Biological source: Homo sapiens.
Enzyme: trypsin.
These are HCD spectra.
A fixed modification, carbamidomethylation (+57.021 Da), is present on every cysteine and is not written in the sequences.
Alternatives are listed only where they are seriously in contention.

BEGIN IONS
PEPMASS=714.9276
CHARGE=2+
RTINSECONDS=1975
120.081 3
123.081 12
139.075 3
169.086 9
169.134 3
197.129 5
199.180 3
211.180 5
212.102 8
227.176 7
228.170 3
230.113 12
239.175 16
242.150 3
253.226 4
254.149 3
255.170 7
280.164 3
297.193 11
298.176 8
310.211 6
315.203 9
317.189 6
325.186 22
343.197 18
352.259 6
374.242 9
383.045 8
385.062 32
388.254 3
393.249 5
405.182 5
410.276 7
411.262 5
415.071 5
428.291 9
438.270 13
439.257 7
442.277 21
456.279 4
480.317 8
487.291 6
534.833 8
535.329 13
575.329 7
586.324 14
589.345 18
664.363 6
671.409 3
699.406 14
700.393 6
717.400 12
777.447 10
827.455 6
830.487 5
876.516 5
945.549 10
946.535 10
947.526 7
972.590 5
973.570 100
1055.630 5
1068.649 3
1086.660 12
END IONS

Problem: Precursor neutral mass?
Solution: Neutral mass: 1427.841 Da; formula: (m/z − 1.00728) × 2.

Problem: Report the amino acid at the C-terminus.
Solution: Lysine (K)

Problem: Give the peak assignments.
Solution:
120.081  F immonium
212.102  b3-H2O
230.113  b3
310.211  internal LPV
315.203  a4
325.186  b4-H2O
343.197  b4
388.254  y3
438.270  b5-H2O
439.257  internal PVIQ(+0.98)
456.279  b5
487.291  y8++
535.329  y4
586.324  internal PVIQ(+0.98)F
664.363  y5
699.406  internal PVIQ(+0.98)FL
777.447  y6
876.516  y7
973.570  y8
1086.660  y9

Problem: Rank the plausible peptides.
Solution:
1. AGTLLPVIQ(+0.98)FLQK 99%

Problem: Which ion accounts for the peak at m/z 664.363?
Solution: The ion at m/z 664.363 is y5, corresponding to the last 5 residues (QFLQK), charge 1+.

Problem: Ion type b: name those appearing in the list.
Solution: b3, b4 and b5.

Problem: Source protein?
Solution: Periodic tryptophan protein 2 homolog (PWP2, Q15269), residues 838 to 850.